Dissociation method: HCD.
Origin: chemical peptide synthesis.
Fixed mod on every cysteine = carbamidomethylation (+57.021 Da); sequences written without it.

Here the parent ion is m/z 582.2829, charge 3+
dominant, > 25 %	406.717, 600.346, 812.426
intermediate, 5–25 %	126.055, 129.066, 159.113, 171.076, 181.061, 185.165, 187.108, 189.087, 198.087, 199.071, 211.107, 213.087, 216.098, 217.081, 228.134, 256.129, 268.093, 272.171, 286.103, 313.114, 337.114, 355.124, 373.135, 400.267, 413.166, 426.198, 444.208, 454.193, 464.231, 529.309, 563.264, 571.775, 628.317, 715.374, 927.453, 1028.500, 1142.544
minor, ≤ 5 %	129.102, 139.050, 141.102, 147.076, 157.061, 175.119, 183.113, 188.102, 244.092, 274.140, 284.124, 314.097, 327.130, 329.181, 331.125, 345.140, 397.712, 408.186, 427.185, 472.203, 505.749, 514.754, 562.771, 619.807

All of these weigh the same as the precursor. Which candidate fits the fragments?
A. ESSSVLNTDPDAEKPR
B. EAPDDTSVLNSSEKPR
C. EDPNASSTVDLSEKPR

A, that is, ESSSVLNTDPDAEKPR. Matched b and y ions per candidate: 16 for A, 5 for B and 4 for C.

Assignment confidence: 99%
Ions assigned: 812.426 y7, 406.717 y7²⁺, 600.346 y5, 199.071 b2-H2O, 228.134 internal-LN, 272.171 y2, 715.374 y6, 400.267 y3, 927.453 y8, 216.098 internal-NT, 1028.500 y9, 189.087 a2, 373.135 b4-H2O, 256.129 internal-SSV-H2O, 444.208 internal-LNTD, 1142.544 y10, 571.775 y10²⁺, 529.309 y4, 563.264 y10-NH3²⁺, 159.113 internal-SV-CO, 213.087 internal-DP, 217.081 b2, 628.317 y11²⁺, 286.103 b3-H2O, 464.231 y8²⁺, 313.114 internal-NTD-H2O, 198.087 internal-NT-H2O, 413.166 internal-PDAE, 187.108 internal-SV, 514.754 y9²⁺, 274.140 internal-SSV, 472.203 b5-H2O, 188.102 internal-NT-CO, 397.712 y7-H2O²⁺, 562.771 y10-H2O²⁺, 331.125 internal-NTD, 619.807 y11-NH3²⁺, 175.119 y1, 505.749 y9-H2O²⁺, 284.124 internal-PDA, 329.181 internal-LNT